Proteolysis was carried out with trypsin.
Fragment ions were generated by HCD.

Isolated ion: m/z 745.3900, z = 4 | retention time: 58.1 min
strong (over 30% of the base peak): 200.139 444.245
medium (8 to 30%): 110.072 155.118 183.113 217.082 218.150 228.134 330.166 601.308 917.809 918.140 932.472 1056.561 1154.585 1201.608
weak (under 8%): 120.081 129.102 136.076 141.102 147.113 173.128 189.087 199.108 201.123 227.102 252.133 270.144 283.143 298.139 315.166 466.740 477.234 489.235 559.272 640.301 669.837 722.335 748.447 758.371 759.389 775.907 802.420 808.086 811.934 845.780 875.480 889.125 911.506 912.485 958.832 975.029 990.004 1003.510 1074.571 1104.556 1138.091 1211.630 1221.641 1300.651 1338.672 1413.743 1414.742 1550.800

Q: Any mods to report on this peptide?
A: None.

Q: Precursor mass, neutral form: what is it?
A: 2977.531 Da; that is (m/z − 1.00728) times 4.

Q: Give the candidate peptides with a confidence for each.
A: NISELFYYAQKAVLHPTAPLYDPEAK
Confidence: 99%

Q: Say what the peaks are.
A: 110.072 is immonium H, 120.081 is immonium F, 129.102 is y1-H2O, 136.076 is immonium Y, 147.113 is y1, 189.087 is internal-SE-CO, 199.108 is internal-PT, 200.139 is a2, 201.123 is y2-NH3, 217.082 is internal-SE, 218.150 is y2, 227.102 is internal-PE, 228.134 is b2, 252.133 is internal-PTA-H2O, 270.144 is internal-PTA, 298.139 is b3-NH3, 315.166 is b3, 330.166 is y3-NH3, 444.245 is y4, 466.740 is y8++, 477.234 is internal-SELF, 489.235 is internal-PLYD, 559.272 is y5, 601.308 is y11++, 669.837 is y12++, 722.335 is y6, 775.907 is y14++, 802.420 is y15-H2O++, 808.086 is y21+++, 811.934 is b14-H2O++, 875.480 is y16++, 917.809 is y24+++, 918.140 is y24+++ 13C, 932.472 is y8, 975.029 is y18++, 1003.510 is y9, 1056.561 is y19++, 1104.556 is y10, 1138.091 is y20++, 1201.608 is y11, 1211.630 is y21++, 1338.672 is y12